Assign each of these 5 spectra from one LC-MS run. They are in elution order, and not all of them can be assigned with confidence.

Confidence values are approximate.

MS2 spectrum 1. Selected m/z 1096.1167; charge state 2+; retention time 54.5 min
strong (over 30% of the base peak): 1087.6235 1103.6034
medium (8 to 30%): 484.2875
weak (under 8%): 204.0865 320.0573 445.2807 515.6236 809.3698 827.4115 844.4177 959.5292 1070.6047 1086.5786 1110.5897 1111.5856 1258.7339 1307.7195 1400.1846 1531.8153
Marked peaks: no assignments
Candidate: unknown

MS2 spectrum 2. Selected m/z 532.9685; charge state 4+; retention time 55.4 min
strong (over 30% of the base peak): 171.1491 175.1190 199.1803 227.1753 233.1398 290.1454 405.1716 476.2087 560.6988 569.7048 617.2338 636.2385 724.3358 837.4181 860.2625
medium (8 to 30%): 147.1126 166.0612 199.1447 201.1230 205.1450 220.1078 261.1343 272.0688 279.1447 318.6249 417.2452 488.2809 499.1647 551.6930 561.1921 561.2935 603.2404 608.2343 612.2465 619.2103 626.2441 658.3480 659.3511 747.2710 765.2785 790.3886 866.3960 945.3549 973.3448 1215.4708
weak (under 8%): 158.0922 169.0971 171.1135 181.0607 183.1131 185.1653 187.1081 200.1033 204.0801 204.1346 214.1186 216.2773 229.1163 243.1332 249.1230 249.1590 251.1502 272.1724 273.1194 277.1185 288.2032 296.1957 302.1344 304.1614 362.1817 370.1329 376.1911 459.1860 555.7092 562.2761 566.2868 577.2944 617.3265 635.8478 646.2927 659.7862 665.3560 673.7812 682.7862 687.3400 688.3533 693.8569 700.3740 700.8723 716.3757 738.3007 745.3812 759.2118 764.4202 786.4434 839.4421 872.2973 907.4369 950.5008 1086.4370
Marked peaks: 290.1454 = y2, 636.2385 = y5, 476.2087 = y4, 175.1190 = y1, 405.1716 = y3, 560.6988 = b9-H2O^2, 569.7048 = b9^2, 227.1753 = int(LL), 199.1803 = int(LL-CO), 626.2441 = b10^2, 765.2785 = y6, 261.1343 = b2-H2O, 747.2710 = y6-H2O, 201.1230 = int(DL-CO), 279.1447 = b2, 619.2103 = y5-NH3, 318.6249 = y5^2, 251.1502 = a2, 738.3007 = b12-H2O^2, 362.1817 = b3-H2O, 158.0922 = y1-NH3, 682.7862 = b11^2, 273.1194 = y2-NH3, 229.1163 = int(DL), 459.1860 = y4-NH3, 673.7812 = b11-H2O^2, 243.1332 = int(LE)
Candidate: [Acetyl]-VHTEC[Carbamidomethyl]C[Carbamidomethyl]HGDLLEC[Carbamidomethyl]ADDR [probable]

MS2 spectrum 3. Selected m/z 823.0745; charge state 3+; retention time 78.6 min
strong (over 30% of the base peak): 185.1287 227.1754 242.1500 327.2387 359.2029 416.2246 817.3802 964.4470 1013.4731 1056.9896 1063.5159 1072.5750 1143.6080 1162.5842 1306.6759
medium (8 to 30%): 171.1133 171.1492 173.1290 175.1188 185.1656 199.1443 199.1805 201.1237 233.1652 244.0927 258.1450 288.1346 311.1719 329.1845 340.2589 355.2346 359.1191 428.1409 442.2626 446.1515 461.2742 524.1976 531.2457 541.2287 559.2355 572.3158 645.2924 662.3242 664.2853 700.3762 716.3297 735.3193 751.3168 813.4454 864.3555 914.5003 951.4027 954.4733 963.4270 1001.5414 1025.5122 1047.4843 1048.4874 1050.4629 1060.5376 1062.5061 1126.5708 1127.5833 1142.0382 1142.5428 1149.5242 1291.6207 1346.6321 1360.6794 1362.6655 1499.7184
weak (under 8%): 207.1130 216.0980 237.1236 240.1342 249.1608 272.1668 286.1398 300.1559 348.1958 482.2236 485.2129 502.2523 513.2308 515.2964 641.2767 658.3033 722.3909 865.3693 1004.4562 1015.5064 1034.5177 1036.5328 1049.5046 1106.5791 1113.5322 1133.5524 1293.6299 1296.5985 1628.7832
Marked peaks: 242.1500 = b3, 964.4470 = y9, 1013.4731 = y18^2, 1056.9896 = y19^2, 1063.5159 = y10, 185.1287 = b2, 416.2246 = y4, 817.3802 = y8, 327.2387 = a4, 1162.5842 = y11, 716.3297 = y7, 1291.6207 = y12, 1362.6655 = y13, 171.1133 = int(LG), 1142.5428 = y21^2 M+1, 175.1188 = y1, 258.1450 = int(GIS), 171.1492 = int(VV-CO), 645.2924 = y6, 1048.4874 = y19-NH3^2, 531.2457 = y5, 1142.0382 = y21^2, 1499.7184 = y14, 201.1237 = int(IS), 442.2626 = b5, 664.2853 = int(PFH[Oxidation]EH), 735.3193 = int(PFH[Oxidation]EHA), 355.2346 = b4, 199.1443 = int(VV), 173.1290 = int(IS-CO), 1628.7832 = y15, 240.1342 = int(GIS-H2O), 300.1559 = int(AEV), 1113.5322 = y20^2, 485.2129 = int(SPFH[Oxidation]), 1004.4562 = y18-H2O^2, 272.1668 = y2
Candidate: ALGISPFH[Oxidation]EHAEVVFTANDSGPR [uncertain]; ALGISP[Oxidation]FHEHAEVVFTANDSGPR [outside chance]; ALGISPFHEH[Oxidation]AEVVFTANDSGPR [outside chance]
Same sequence; the site is what is uncertain.

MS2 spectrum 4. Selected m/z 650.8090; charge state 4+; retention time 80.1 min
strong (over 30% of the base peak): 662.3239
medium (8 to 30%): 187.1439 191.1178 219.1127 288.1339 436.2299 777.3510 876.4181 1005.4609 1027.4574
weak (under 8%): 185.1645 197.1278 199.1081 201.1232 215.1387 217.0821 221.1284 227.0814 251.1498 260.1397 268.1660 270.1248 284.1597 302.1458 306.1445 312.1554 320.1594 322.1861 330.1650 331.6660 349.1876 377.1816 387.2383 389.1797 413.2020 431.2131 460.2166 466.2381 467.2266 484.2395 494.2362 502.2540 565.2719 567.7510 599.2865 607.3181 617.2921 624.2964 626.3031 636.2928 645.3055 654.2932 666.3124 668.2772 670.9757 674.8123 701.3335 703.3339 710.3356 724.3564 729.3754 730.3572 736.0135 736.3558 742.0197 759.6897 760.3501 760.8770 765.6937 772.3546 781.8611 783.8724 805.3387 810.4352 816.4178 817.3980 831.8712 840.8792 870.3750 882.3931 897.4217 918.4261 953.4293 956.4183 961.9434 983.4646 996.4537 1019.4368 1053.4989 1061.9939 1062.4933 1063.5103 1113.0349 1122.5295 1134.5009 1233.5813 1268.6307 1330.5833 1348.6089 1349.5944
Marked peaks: 662.3239 = y5, 777.3510 = y6, 876.4181 = y7, 288.1339 = int(FAS-H2O), 436.2299 = y3, 331.6660 = y5^2, 306.1445 = int(FAS), 565.2719 = y4, 996.4537 = y8-NH3, 377.1816 = int(AFAS), 322.1861 = y2, 760.3501 = b20^3, 312.1554 = int(VDP), 467.2266 = int(SELH), 330.1650 = int(LSE), 389.1797 = y6^2
Candidate: GAFASLSELHC[Carbamidomethyl]DK[Carboxymethyl]LHVDPENFR [outside chance]

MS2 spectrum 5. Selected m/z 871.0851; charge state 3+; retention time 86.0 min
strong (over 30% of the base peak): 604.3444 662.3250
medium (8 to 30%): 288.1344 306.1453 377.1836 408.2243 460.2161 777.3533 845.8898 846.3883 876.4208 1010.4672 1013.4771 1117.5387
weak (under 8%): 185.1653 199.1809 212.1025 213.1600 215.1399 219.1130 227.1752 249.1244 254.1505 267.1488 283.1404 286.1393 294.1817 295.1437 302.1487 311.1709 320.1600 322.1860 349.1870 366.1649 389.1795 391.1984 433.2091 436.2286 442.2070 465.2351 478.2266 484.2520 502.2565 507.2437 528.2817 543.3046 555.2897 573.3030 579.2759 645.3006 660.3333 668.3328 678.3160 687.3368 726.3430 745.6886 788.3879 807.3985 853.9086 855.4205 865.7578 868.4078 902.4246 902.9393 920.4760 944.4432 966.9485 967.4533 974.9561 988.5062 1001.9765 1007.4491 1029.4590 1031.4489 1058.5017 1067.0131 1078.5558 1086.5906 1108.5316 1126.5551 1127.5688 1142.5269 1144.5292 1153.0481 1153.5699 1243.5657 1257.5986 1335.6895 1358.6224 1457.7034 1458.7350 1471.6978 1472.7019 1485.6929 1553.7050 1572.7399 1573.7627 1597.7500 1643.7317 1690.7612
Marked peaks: 662.3250 = y5, 288.1344 = b3-H2O, 777.3533 = y6, 876.4208 = y7, 1013.4771 = y8, 306.1453 = b3, 436.2286 = y3, 967.4533 = b17-NH3^2 M+1, 507.2437 = y8^2, 1126.5551 = y9, 249.1244 = int(TF), 645.3006 = y5-NH3, 283.1404 = y4^2, 389.1795 = y6^2, 1485.6929 = b13, 966.9485 = b17-NH3^2, 868.4078 = b15^2, 322.1860 = y2
Candidate: GTFSQLSELHC[Carbamidomethyl]D[Dehydrated]KLHVDPENFR [outside chance]; GTFS[Dehydrated]QLSELHC[Carbamidomethyl]DKLHVDPENFR [outside chance]; GTFSQLS[Dehydrated]ELHC[Carbamidomethyl]DKLHVDPENFR [outside chance]
Same sequence; the site is what is uncertain.

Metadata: Sample from Homo sapiens. Recorded for this sample: material: wound fluid; clinical group: fingertip amputation wound; treatment: silicone finger cap. The proteins underwent trypsin digestion. Instrument = Q Exactive HF.